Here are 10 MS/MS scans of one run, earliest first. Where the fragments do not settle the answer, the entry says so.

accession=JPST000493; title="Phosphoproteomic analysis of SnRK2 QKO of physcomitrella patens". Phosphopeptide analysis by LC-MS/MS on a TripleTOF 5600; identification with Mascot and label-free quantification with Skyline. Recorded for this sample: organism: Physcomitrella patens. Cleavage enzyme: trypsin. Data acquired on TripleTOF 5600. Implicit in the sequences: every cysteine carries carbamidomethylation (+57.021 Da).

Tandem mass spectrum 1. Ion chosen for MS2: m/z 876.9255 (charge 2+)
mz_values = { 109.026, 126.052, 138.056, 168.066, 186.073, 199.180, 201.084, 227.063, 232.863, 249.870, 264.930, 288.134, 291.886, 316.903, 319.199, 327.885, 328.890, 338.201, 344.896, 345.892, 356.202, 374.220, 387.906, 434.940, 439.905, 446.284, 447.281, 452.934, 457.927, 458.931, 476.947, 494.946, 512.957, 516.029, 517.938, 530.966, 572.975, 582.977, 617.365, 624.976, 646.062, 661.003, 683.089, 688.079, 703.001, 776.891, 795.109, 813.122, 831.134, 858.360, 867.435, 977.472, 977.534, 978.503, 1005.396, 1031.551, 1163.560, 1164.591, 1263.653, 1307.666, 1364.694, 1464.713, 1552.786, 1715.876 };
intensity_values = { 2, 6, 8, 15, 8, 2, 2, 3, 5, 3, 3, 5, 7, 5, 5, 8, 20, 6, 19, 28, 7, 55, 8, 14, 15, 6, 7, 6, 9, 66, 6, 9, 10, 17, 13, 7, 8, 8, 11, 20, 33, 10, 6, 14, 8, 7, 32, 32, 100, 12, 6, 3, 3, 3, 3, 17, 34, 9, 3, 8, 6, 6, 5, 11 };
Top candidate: AETGSFEDWIGQITAK
ID confidence: weak, 40%
Close rivals: -
Ion assignments:
319.199	y3+
617.365	y6+
1031.551	y9+
1307.666	y11+
1552.786	y14+
776.891	y14++
201.084	b2+
1005.396	b9-H2O+

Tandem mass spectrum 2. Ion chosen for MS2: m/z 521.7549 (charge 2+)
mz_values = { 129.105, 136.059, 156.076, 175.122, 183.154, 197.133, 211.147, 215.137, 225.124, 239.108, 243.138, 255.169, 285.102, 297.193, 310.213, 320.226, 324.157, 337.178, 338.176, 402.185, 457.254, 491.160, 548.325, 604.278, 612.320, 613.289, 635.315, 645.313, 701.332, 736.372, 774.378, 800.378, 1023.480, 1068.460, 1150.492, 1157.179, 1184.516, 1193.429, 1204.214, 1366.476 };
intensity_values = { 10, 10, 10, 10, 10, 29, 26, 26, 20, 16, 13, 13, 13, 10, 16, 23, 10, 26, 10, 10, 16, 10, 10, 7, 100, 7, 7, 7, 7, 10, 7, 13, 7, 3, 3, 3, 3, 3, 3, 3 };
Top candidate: ELGMPIVM[Oxidation]H
ID confidence: strong, 95%
Close rivals: -
Ion assignments:
156.076	y1+
402.185	y3+
612.320	y5+
800.378	y7+
243.138	b2+
285.102	y2-H2O+
548.325	y5-CH4SO+
225.124	b2-H2O+
215.137	a2+
310.213	int(PIV)

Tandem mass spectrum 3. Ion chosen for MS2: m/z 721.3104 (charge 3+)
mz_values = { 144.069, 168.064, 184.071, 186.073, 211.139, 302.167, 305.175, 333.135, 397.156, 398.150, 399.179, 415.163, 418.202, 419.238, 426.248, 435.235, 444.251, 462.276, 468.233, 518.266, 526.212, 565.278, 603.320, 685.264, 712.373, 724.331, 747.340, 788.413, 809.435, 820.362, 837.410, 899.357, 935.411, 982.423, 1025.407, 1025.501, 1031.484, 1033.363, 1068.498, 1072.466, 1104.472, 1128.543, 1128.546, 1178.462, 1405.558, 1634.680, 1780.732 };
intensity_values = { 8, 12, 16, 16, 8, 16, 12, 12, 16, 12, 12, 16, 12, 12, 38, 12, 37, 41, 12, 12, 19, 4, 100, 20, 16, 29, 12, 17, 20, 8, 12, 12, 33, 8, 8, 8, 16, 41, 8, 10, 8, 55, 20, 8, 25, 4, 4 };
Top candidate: S[Phospho]DSRLS[Phospho]NLPENGQPAYPR as its M+1 isotope
ID confidence: weak, 40%
Close rivals: S[Phospho]DS[Phospho]RLSNLPENGQPAYPR as its M+1 isotope (very weak, 25%); SDS[Phospho]RLS[Phospho]NLPENGQPAYPR as its M+1 isotope (very weak, 15%)
Ion assignments (top candidate):
435.235	y3+
603.320	y5+
302.167	y5++
788.413	y7+
1031.484	y9+
1128.543	y10+
1033.363	b8+
418.202	y3-NH3+
935.411	b8-H3PO4+

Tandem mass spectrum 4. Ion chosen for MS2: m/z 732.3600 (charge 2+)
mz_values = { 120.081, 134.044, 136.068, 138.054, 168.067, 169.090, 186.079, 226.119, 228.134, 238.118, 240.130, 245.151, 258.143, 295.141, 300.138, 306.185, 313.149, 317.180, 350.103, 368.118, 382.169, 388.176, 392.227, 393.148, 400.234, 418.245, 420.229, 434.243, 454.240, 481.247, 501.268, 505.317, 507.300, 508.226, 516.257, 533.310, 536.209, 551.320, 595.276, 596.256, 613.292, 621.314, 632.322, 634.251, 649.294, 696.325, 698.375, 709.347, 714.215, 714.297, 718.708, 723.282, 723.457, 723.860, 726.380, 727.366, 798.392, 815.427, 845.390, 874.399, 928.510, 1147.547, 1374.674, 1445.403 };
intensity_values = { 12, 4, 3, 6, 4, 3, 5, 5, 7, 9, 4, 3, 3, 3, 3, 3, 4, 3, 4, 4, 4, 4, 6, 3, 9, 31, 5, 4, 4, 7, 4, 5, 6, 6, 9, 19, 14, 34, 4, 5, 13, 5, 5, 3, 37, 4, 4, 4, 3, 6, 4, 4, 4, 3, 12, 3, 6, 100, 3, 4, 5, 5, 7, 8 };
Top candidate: VTS[Phospho]PALPQSSVNLA
ID confidence: moderate, 65%
Close rivals: VT[Phospho]SPALPQSSVNLA (very weak, 10%)
Ion assignments (top candidate):
317.180	y3+
815.427	y8+
928.510	y9+
368.118	b3+
536.209	b5+
649.294	b6+
874.399	b8+
1147.547	b11+
1374.674	b13+
798.392	y8-NH3+
551.320	b6-H3PO4+
723.860	p-NH3++
226.119	int(PQ)
228.134	int(NL)
295.141	int(PQS-H2O)
313.149	int(PQS)
613.292	int(PQSSVN)

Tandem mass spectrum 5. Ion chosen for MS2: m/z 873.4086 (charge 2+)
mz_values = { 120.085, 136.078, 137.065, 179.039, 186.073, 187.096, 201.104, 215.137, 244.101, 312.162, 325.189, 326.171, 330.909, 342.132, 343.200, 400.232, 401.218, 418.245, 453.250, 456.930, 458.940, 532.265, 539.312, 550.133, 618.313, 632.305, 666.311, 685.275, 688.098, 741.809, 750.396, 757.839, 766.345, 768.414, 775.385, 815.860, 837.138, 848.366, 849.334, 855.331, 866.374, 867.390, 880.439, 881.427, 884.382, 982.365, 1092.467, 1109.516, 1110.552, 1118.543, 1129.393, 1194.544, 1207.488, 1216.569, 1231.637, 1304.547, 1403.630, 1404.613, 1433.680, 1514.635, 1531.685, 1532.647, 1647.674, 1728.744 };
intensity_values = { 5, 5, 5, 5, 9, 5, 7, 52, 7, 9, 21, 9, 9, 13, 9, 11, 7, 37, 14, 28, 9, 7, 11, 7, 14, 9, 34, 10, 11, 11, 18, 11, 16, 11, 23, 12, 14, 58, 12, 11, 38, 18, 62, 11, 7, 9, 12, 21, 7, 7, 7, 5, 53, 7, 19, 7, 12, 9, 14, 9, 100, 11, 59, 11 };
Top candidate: RNS[Phospho]IDSLPEDPVQPV
ID confidence: strong, 85%
Close rivals: RNSIDS[Phospho]LPEDPVQPV (very weak, 15%)
Ion assignments (top candidate):
215.137	y2+
343.200	y3+
539.312	y5+
880.439	y8+
866.374	b7+
1092.467	b9+
1207.488	b10+
1304.547	b11+
1403.630	b12+
1531.685	b13+
766.345	b13++
326.171	y3-NH3+
453.250	b4-H3PO4+
768.414	b7-H3PO4+
848.366	b7-H2O+
849.334	b7-NH3+
1109.516	b10-H3PO4+
1433.680	b13-H3PO4+
1514.635	b13-NH3+
757.839	b13-NH3++
666.311	int(PEDPVQ)

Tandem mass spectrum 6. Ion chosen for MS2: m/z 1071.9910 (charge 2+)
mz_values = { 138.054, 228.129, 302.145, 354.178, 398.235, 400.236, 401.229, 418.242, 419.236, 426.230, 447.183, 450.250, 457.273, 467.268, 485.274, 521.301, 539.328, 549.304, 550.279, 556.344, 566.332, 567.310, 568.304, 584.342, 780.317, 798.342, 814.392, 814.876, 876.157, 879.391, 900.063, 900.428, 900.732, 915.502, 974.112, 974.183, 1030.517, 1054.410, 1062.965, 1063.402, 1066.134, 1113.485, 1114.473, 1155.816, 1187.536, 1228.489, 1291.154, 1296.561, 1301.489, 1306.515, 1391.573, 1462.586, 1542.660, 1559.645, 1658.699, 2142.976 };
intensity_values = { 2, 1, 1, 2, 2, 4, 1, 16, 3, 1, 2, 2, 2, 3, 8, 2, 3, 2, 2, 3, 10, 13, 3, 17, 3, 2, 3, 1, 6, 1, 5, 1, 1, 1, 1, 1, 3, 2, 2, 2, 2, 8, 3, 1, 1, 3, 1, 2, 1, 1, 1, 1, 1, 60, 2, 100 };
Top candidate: SVANLVPAYDPSMENGPHGTS
ID confidence: strong, 90%
Close rivals: -
Ion assignments:
798.342	y8+
1228.489	y12+
1391.573	y13+
1462.586	y14+
1559.645	y15+
780.317	y15++
1658.699	y16+
485.274	b5+
584.342	b6+
915.502	b9+
1030.517	b10+
354.178	b4-H2O+
467.268	b5-H2O+
566.332	b6-H2O+
567.310	b6-NH3+
556.344	a6+
2142.976	p+

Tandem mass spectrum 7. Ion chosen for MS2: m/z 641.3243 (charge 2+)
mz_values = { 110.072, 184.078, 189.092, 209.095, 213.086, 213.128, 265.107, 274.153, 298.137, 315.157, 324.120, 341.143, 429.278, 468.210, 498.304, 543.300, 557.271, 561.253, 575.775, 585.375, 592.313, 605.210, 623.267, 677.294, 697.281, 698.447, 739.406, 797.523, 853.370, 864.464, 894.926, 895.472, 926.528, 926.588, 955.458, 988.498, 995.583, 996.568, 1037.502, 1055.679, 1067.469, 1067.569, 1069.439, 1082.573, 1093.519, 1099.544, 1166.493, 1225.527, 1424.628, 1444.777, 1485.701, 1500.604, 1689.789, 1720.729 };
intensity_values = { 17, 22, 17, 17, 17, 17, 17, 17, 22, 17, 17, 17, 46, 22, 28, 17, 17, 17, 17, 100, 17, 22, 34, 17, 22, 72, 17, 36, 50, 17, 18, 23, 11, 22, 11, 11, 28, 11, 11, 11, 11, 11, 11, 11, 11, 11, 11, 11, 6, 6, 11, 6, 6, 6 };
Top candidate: TSS[Phospho]EVIRPSLL
ID confidence: weak, 55%
Close rivals: TS[Phospho]SEVIRPSLL (very weak, 25%); T[Phospho]SSEVIRPSLL (very weak, 15%)
Ion assignments (top candidate):
429.278	y4+
585.375	y5+
698.447	y6+
797.523	y7+
697.281	b6+
853.370	b7+
575.775	b10++
995.583	y9-H3PO4+
498.304	y9-H3PO4++

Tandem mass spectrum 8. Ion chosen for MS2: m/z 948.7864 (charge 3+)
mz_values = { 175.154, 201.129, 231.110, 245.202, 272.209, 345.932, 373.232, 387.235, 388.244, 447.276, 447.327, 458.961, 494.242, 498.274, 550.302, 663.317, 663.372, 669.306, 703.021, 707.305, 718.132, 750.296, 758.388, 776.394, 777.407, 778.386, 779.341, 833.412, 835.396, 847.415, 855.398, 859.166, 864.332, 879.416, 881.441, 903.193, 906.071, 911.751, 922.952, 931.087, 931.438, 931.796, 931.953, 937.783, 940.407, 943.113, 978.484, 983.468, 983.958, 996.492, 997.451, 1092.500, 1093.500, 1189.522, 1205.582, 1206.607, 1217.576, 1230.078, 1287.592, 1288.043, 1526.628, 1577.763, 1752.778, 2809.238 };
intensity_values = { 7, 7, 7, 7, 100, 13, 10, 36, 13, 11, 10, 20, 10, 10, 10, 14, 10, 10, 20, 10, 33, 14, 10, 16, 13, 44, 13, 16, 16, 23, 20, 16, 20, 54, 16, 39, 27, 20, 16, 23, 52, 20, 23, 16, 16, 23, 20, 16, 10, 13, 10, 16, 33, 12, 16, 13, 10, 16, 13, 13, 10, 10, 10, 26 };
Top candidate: SVLM[Oxidation]SEIGYEAAEEILN[Deamidated]VTDLYDPR
ID confidence: strong, 90%
Close rivals: -
Ion assignments:
778.386	y6+
879.416	y7+
978.484	y8+
1093.500	y9+
1206.607	y10+
1577.763	y13+
776.394	b7+
833.412	b8+
758.388	b7-H2O+
943.113	p-NH3+++

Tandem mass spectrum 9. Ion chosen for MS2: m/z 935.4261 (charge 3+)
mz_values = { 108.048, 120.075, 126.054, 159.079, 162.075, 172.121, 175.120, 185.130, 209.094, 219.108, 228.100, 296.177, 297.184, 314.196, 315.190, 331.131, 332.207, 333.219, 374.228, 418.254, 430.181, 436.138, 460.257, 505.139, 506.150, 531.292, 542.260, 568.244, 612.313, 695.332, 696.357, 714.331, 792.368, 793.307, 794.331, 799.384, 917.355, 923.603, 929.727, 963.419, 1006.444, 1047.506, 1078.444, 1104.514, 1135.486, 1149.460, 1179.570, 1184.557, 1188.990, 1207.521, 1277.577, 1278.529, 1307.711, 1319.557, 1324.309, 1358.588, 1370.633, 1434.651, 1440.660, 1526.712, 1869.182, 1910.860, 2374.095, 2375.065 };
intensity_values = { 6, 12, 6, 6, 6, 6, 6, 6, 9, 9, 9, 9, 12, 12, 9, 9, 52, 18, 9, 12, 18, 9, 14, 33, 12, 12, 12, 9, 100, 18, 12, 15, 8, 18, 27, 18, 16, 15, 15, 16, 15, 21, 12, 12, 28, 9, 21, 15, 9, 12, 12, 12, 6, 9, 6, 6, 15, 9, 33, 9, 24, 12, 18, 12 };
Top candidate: AHPGTLSAGDFEWGVAAGDAVT[Phospho]PPENR as its M+2 isotope
ID confidence: weak, 60%
Close rivals: -
Ion assignments:
175.120	y1+
612.313	y5+
963.419	y8+
1078.444	y9+
1135.486	y10+
568.244	y10++
1277.577	y12+
1910.860	b20+
1179.570	y12-H3PO4+
1358.588	y13-H2O+

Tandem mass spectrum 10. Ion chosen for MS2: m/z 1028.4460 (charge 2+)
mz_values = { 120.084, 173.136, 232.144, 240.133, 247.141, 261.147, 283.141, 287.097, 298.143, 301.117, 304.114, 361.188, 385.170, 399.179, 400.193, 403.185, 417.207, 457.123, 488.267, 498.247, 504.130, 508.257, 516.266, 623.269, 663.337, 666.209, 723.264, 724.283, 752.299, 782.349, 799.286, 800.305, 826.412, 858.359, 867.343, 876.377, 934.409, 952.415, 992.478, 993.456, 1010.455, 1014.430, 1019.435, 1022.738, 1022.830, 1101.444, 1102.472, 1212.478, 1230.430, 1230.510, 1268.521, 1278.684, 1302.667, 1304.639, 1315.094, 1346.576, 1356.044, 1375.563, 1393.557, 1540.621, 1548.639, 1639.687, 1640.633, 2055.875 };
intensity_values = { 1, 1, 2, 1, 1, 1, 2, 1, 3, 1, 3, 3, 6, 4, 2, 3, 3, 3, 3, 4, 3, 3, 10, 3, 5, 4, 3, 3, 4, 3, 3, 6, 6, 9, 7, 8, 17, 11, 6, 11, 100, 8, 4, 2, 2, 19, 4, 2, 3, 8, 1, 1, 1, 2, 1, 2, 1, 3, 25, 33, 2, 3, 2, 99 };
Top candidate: LSDTVFYESFDEDFEGR
ID confidence: very strong, 99%
Close rivals: -
Ion assignments:
232.144	y2+
361.188	y3+
508.257	y4+
623.269	y5+
867.343	y7+
1014.430	y8+
1101.444	y9+
1230.510	y10+
1393.557	y11+
1540.621	y12+
1639.687	y13+
516.266	b5+
663.337	b6+
826.412	b7+
1548.639	b13+
1212.478	y10-H2O+
1375.563	y11-H2O+
298.143	b3-H2O+
498.247	b5-H2O+
1019.435	p-H2O++
2055.875	p+
304.114	int(SDT)
403.185	int(SDTV)